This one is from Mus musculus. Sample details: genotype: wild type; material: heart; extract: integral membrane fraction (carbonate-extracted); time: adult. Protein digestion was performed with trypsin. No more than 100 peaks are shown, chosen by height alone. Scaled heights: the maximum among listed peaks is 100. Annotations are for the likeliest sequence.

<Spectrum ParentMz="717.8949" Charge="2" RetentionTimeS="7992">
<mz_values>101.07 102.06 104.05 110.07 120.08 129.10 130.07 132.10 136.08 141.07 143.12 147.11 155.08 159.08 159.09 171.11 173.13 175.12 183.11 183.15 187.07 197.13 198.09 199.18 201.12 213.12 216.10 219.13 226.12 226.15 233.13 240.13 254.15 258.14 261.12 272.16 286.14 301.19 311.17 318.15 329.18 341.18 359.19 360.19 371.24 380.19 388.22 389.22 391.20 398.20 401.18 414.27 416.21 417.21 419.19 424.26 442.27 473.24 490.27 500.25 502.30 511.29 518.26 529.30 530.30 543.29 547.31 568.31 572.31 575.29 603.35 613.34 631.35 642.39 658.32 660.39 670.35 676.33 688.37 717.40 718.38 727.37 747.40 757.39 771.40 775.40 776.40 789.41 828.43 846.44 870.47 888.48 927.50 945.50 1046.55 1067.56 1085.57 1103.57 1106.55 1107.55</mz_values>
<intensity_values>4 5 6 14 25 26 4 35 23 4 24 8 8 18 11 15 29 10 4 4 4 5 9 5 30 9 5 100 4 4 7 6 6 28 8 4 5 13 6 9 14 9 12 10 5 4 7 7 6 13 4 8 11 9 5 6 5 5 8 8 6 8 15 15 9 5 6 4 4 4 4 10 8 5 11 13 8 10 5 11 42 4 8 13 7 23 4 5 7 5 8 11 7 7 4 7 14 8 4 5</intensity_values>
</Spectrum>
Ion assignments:
y1 132.10
Y immonium 136.08
b2-H2O 141.07
int. LG-CO 143.12
int. GP 155.08
b2 159.08
int. LG 171.11
int. GTG-H2O 198.09
y2-H2O 201.12
int. GTG 216.10
y2 219.13
int. PY-CO 233.13
b3-H2O 240.13
int. LGT-H2O 254.15
b3 258.14
int. PY 261.12
int. LGT 272.16
int. GPY 318.15
int. LGTG 329.18
b4-H2O 341.18
b4 359.19
int. PYV 360.19
a5 388.22
b5-H2O 398.20
b5 416.21
int. GPYV 417.21
int. TGPY 419.19
y6-H2O 529.30
int. PYVLG 530.30
y6 547.31
int. PYVLGT 631.35
y7-H2O 642.39
b7-H2O 658.32
y7 660.39
b7 676.33
a8 747.40
b8-H2O 757.39
b8 775.40
b8 13C 776.40
b9-H2O 870.47
b9 888.48
b10-H2O 927.50
b10 945.50
b11 1046.55
b12-H2O 1085.57
b12 1103.57
Call: TGVTGPYVLGTGLSL
Est. probability: 99%
Molecular formula: C65H107N15O21
Calculated monoisotopic mass: 1433.7766 Da
Precursor error: -0.9 ppm
Explained intensity: 58%
Cleavages seen: 12 of 14
Protein's organism: Mus musculus